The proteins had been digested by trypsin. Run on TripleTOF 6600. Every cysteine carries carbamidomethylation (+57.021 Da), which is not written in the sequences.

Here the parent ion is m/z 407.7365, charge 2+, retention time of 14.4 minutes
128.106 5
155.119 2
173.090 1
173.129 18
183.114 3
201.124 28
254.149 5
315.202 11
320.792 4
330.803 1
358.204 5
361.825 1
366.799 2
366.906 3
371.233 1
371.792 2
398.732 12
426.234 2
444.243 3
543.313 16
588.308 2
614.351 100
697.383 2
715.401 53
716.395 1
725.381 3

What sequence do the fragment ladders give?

The precursor ion at m/z 407.7365 carries charge 2+, so its neutral mass is 813.458 Da.

The y series is read from the C-terminus and starts from water plus a proton (19.018):
y? 315.202: +296.184 = a stretch of undetermined residues
y? 444.243: +129.041 = E
y? 543.313: +99.070 = V
y? 614.351: +71.038 = A
y? 715.401: +101.050 = T
What remains between the final y ion and the whole peptide (MH+)? 99.06 = V

b series, read from the N-terminus, starting from a proton (1.007):
b2 201.124: +200.117 = a gap that could be L/I + S, or T + V
b4 371.233: +170.109 = a gap that could be A + V, or G + L/I

Together the steps give VTAVE<296.184>, with each open stretch written as its mass.

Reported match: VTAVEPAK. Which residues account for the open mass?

- PAK: calculated 296.185, observed 296.184
Peptide mass: 813.460 Da (calculated).

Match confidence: 99%
Labelled peaks: {"TA internal": 173.090, "a2": 173.129, "b2-H2O": 183.114, "b2": 201.124, "b3-H2O": 254.149, "y3": 315.202, "y7 2+": 358.204, "b4": 371.233, "precursor-H2O 2+": 398.732, "y4-H2O": 426.234, "y4": 444.243, "y5": 543.313, "y6": 614.351, "y7-H2O": 697.383, "y7": 715.401}